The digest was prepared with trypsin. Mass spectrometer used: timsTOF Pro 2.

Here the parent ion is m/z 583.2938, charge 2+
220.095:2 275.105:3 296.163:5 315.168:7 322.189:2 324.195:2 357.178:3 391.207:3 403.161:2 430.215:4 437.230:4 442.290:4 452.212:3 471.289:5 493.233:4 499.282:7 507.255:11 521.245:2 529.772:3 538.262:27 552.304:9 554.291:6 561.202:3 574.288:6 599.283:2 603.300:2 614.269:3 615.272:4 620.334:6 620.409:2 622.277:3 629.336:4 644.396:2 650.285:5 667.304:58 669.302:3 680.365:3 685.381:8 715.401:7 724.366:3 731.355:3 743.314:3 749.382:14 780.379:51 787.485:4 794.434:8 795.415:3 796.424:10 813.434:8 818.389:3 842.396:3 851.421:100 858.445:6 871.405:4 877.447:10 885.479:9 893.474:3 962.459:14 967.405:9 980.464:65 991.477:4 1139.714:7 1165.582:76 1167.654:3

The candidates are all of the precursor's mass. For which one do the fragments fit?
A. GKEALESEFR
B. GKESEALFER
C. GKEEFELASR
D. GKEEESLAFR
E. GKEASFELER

A, namely GKEALESEFR. Matched b and y ions stand at 9 for A, 4 for B, 4 for C, 5 for D and 5 for E.

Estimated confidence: 99%
Labelled peaks: b3 at 315.168, y2 at 322.189, a5 at 471.289, b5 at 499.282, y4-NH3 at 521.245, y4 at 538.262, parent-H2O++ at 574.288, y5-NH3 at 650.285, y5 at 667.304, y6 at 780.379, y7 at 851.421, y8-H2O at 962.459, y8 at 980.464, b9 at 991.477, parent at 1165.582